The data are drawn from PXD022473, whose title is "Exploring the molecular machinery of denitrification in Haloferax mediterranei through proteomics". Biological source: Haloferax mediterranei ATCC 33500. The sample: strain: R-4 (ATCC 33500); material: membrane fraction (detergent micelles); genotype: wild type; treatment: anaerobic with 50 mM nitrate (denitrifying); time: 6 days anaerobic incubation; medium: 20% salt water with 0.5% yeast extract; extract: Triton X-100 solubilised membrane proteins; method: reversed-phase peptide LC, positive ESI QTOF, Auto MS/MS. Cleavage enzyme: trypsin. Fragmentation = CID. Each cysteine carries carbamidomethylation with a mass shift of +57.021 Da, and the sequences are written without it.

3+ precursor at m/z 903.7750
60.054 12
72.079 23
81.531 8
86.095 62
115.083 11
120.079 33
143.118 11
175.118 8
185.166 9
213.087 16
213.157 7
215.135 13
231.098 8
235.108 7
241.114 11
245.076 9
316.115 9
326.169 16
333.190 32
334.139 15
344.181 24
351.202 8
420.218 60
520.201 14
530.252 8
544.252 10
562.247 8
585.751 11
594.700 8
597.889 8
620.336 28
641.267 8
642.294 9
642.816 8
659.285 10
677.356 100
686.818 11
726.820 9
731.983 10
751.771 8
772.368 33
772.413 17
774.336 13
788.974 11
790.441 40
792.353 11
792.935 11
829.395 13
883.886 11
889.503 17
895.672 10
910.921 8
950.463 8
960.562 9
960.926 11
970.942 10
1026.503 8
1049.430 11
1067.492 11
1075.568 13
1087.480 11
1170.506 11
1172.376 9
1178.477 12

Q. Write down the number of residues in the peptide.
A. It has 26 residues.

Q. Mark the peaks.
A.
| m/z | ion |
|---|---|
| 72.079 | imm. V |
| 86.095 | imm. L/I |
| 120.079 | imm. F |
| 175.118 | y1 |
| 185.166 | internal-VL-CO |
| 213.087 | b2-H2O |
| 213.157 | internal-VL |
| 231.098 | b2 |
| 245.076 | internal-ED |
| 316.115 | internal-AED |
| 326.169 | b3-H2O |
| 333.190 | y3 |
| 334.139 | internal-ADF |
| 344.181 | b3 |
| 420.218 | y4 |
| 544.252 | b5 |
| 620.336 | y6 |
| 641.267 | b6-H2O |
| 659.285 | b6 |
| 677.356 | y7 |
| 772.368 | b7 |
| 790.441 | y8 |
| 829.395 | b8 |
| 889.503 | y9 |
| 960.562 | y10 |
| 1075.568 | y11 |
| 1087.480 | b10 |
| 1170.506 | b11-H2O |

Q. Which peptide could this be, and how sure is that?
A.
#1 ETLAEDIGEETLADFDAVLGSLSSAR (high)

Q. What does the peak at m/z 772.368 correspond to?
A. The annotation at m/z 772.368 is b7, which stands for the first 7 residues (ETLAEDI), charge 1+.

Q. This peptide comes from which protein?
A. Transcriptional regulator (HFX_2853, I3R8G3), residues 155 to 180.